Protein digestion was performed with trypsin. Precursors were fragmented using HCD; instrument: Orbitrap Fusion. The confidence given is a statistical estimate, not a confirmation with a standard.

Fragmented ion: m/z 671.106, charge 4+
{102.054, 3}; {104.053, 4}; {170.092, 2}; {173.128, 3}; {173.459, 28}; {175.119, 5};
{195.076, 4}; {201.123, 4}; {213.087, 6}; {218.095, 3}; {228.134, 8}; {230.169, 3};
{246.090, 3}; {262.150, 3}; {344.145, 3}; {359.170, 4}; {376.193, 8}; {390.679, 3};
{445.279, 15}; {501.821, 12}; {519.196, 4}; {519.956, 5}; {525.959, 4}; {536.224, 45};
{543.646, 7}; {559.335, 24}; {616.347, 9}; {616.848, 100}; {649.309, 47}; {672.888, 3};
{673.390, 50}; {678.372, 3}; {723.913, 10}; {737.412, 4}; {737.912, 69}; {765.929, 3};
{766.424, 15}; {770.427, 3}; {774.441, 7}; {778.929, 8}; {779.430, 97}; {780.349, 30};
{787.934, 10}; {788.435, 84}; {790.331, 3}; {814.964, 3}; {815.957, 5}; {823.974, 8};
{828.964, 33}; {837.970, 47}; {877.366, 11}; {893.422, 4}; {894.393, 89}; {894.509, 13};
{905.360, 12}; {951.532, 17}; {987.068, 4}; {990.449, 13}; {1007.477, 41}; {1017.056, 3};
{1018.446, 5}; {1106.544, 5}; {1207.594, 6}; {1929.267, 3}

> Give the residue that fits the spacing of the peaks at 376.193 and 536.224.
The spacing of 160.031 matches cysteine (C) with carbamidomethylation, whose residue mass is 160.031.

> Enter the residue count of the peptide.
Peptide length = 19 residues.

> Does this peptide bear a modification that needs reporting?
Yes, the peptide is modified: a TMT 6/10/11-plex tag on the N-terminus, a TMT 6/10/11-plex tag on K4 and carbamidomethylation on C16.

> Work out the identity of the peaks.
175.119 = y1 +R, 262.150 = y2 +S, 376.193 = y3 +N, 536.224 = y4 +C(+57.02), 649.309 = y5 +L, 780.349 = y6 +M, 390.679 = y6 2+, 894.393 = y7 +N, 1007.477 = y8 +I, 1106.544 = y9 +V, 1207.594 = y10 +T, 445.279 = b4 2+, 501.821 = b5 2+ +I, 559.335 = b6 2+ +D, 616.848 = b7 2+ +D, 673.390 = b8 2+ +I, 737.912 = b9 2+ +E, 788.435 = b10 2+ +T, 837.970 = b11 2+ +V, 894.509 = b12 2+ +I, 951.532 = b13 2+ +N, 1017.056 = b14 2+ +M, 359.170 = y3-NH3, 519.196 = y4-NH3, 877.366 = y7-NH3, 990.449 = y8-NH3, 779.430 = b10-H2O 2+, 828.964 = b11-H2O 2+, 173.128 = int. TV-CO, 201.123 = int. TV, 218.095 = int. NM-CO, 228.134 = int. IN, 246.090 = int. NM, 344.145 = int. IDD, 102.054 = imm E, 104.053 = imm M, 230.169 = whole tag

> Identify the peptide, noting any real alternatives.
1) (+229.16)-TSNK(+229.16)IDDIETVINMLC(+57.02)NSR (confident, 99%)

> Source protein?
Sperm equatorial segment protein 1 (SPESP1, Q6UW49), residues 289 to 307.

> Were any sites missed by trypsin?
1 left uncut: after K4.

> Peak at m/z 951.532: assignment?
What appears at m/z 951.532 is b13 2+, namely the first 13 residues (TSNKIDDIETVIN), charge 2+.

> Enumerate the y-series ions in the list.
y1, y2, y3, y4, y5, y6, y7, y8, y9 and y10.